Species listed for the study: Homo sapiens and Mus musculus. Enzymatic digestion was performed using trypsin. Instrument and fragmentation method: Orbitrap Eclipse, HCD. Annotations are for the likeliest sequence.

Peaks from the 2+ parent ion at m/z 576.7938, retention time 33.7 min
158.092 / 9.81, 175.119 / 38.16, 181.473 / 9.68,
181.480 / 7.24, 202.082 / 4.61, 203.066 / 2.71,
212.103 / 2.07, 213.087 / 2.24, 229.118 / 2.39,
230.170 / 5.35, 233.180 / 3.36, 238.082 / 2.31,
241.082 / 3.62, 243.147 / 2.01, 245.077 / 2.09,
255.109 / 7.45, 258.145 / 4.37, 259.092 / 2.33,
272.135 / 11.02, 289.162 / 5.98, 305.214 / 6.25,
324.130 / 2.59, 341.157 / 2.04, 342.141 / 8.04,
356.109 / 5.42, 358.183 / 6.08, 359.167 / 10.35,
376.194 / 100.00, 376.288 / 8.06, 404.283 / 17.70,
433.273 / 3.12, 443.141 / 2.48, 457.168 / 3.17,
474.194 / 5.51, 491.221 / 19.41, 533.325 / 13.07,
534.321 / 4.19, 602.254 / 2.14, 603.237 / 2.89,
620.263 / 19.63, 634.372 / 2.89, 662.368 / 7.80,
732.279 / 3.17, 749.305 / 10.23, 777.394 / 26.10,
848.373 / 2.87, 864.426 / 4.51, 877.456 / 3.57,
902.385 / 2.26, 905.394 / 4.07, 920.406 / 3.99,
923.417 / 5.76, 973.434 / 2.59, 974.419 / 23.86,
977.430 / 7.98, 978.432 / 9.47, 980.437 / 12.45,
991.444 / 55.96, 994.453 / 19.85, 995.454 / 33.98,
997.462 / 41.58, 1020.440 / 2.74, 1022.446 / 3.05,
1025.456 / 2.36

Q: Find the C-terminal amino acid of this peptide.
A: Residue: arginine (R).

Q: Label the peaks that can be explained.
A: y1+ +R (175.12), y2+ +N (289.16), y3+ +S (376.19), y4+ +D (491.22), y5+ +E (620.26), y6+ +E (749.31), b1+ +(tmtpro)-V (404.28), b2+ +E (533.33), b3+ +E (662.37), b4+ +D (777.39), b5+ +S (864.43), y1-NH3+ (158.09), y2-NH3+ (272.14), y3-H2O+ (358.18), y3-NH3+ (359.17), y4-NH3+ (474.19), y5-H2O+ (602.25), y5-NH3+ (603.24), y6-NH3+ (732.28), a1+ (376.29), a3+ (634.37), SN internal (202.08), DS internal (203.07), EE-H2O internal (241.08), ED internal (245.08), EE internal (259.09), whole tag (305.21)

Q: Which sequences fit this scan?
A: (tmtpro)-VEEDSNR
Assignment confidence: firm

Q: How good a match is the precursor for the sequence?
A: Compared with the calculated m/z (576.7944), the error amounts to -1.1 ppm.

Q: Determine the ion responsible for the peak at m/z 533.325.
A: The peak at m/z 533.325 comes from b2+, that is, the first 2 residues (VE), charge 1+.

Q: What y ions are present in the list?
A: y1, y2, y3, y4, y5 and y6.